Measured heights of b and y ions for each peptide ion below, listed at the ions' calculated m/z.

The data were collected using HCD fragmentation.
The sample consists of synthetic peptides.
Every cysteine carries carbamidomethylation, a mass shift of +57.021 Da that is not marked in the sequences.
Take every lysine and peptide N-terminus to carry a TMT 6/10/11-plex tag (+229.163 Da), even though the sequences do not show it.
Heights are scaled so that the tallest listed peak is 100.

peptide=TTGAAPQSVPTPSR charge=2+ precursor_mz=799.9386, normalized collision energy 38
175.12(27) <y1>
331.22(58) <b1>
359.20(27) <y3>
432.27(22) <b2>
460.25(2) <y4>
489.29(25) <b3>
557.30(52) <y5>
560.32(67) <b4>
631.36(100) <b5>
656.37(8) <y6>
743.40(8) <y7>
856.47(10) <b7>
871.46(2) <y8>
943.50(20) <b8>
968.52(38) <y9>
1039.55(12) <y10>
1042.57(15) <b9>
1110.59(5) <y11>
1167.61(15) <y12>
1240.67(2) <b11>
1268.66(18) <y13>

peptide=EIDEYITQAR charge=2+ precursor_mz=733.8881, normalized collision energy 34
175.12(56) <y1>
359.21(67) <b1>
472.30(22) <b2>
475.26(11) <y4>
587.32(78) <b3>
716.37(56) <b4>
751.41(33) <y6>
879.43(67) <b5>
880.45(100) <y7>
992.51(33) <b6>
995.48(22) <y8>
1093.56(11) <b7>
1108.56(33) <y9>
1292.66(11) <b9>

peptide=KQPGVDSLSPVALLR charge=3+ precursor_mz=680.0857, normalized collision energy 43
175.12(82) <y1>
288.20(11) <y2>
294.22(41) <b1^2>
334.73(3) <y6^2>
358.25(57) <b2^2>
401.29(12) <y3>
406.77(8) <b3^2>
434.78(5) <y8^2>
435.28(52) <b4^2>
472.32(25) <y4>
484.82(17) <b5^2>
542.33(100) <b6^2>
571.39(9) <y5>
585.35(5) <y11^2>
585.85(50) <b7^2>
587.43(25) <b1>
642.39(23) <b8^2>
668.45(33) <y6>
685.91(45) <b9^2>
715.49(15) <b2>
734.43(3) <b10^2>
755.48(22) <y7>
783.97(6) <b11^2>
819.48(3) <b12^2>
868.56(9) <y8>
869.56(6) <b4>
932.57(3) <b14^2>
955.59(40) <y9>
1070.62(14) <y10>
1083.66(4) <b6>
1169.69(4) <y11>
1170.69(4) <b7>
1226.71(6) <y12>
1283.77(1) <b8>
1323.76(21) <y13>
1370.80(2) <b9>
1451.82(2) <y14>

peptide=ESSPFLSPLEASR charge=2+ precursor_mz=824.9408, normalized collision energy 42
175.12(83) <y1>
262.15(19) <y2>
333.19(66) <y3>
359.21(94) <b1>
446.24(68) <b2>
462.23(13) <y4>
533.28(100) <b3>
575.31(4) <y5>
602.32(4) <y11^2>
630.33(10) <b4>
672.37(42) <y6>
759.40(36) <y7>
777.40(100) <b5>
872.48(18) <y8>
890.48(39) <b6>
977.51(33) <b7>
1019.55(10) <y9>
1074.57(2) <b8>
1116.60(45) <y10>
1187.65(2) <b9>
1203.64(12) <y11>
1290.67(27) <y12>
1474.76(8) <b12>

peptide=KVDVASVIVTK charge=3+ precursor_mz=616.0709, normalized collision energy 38
294.22(4) <b1^2>
343.75(3) <b2^2>
376.28(23) <y1>
401.27(100) <b3^2>
450.80(20) <b4^2>
477.32(62) <y2>
486.32(38) <b5^2>
529.83(82) <b6^2>
576.39(63) <y3>
579.37(57) <b7^2>
587.43(3) <b1>
635.91(29) <b8^2>
685.44(7) <b9^2>
689.48(37) <y4>
735.97(2) <b10^2>
788.54(6) <y5>
801.52(5) <b3>
875.58(9) <y6>
900.59(3) <b4>
946.61(5) <y7>
971.63(4) <b5>
1045.68(5) <y8>
1058.66(6) <b6>
1157.73(4) <b7>
1160.71(1) <y9>
1270.81(2) <b8>

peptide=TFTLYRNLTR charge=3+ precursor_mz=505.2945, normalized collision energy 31
175.12(100) <y1>
276.17(15) <y2>
331.22(8) <b1>
389.25(15) <y3>
478.29(31) <b2>
503.29(46) <y4>
506.29(31) <b6^2>
563.32(38) <b7^2>
579.33(77) <b3>
592.33(23) <y9^2>
619.86(46) <b8^2>
670.38(92) <b9^2>
692.42(69) <b4>
855.48(8) <b5>

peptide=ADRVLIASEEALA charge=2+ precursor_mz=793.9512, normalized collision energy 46
203.14(33) <y2>
301.21(21) <b1>
416.23(63) <b2>
449.29(30) <b6^2>
484.81(42) <b7^2>
528.32(58) <b8^2>
572.34(25) <b3>
592.85(100) <b9^2>
657.37(41) <b10^2>
671.40(11) <b4>
784.49(21) <b5>
897.57(14) <b6>
968.61(11) <b7>
1055.64(11) <b8>
1184.68(17) <b9>
1313.73(9) <b10>

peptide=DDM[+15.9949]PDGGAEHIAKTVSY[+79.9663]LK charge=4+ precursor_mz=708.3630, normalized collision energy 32
345.20(4) <b1>
376.28(21) <y1>
410.21(5) <y4^2>
459.75(2) <y5^2>
460.22(19) <b2>
489.36(10) <y2>
566.66(36) <y10^3>
604.64(11) <b13^3>
607.26(22) <b3>
609.68(4) <y11^3>
633.36(5) <y12^3>
635.76(47) <b10^2>
638.32(13) <b14^3>
652.36(4) <y13^3>
671.37(60) <y14^3>
688.90(43) <y7^2>
700.35(7) <b16^3>
724.42(100) <y8^2>
727.82(5) <b12^2>
732.39(6) <y3>
780.96(48) <y9^2>
791.08(2) <y17^3>
819.06(2) <b18^3>
829.42(2) <y18^3>
849.49(22) <y10^2>
914.01(4) <y11^2>
918.49(6) <y5>
933.38(5) <b7>
949.53(2) <y12^2>
1004.42(5) <b8>
1006.55(3) <y14^2>
1019.54(7) <y6>
1133.46(13) <b9>

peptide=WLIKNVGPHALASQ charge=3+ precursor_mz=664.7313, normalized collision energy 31
147.08(50) <y1>
234.11(67) <y2>
305.15(17) <y3>
416.25(6) <b1>
418.23(11) <y4>
489.27(6) <y5>
500.34(17) <b4^2>
529.33(6) <b2>
557.36(33) <b5^2>
606.90(44) <b6^2>
635.41(100) <b7^2>
683.93(6) <b8^2>
752.46(56) <b9^2>
787.98(39) <b10^2>
788.97(11) <y13^2>
844.52(22) <b11^2>
880.04(22) <b12^2>
923.56(11) <b13^2>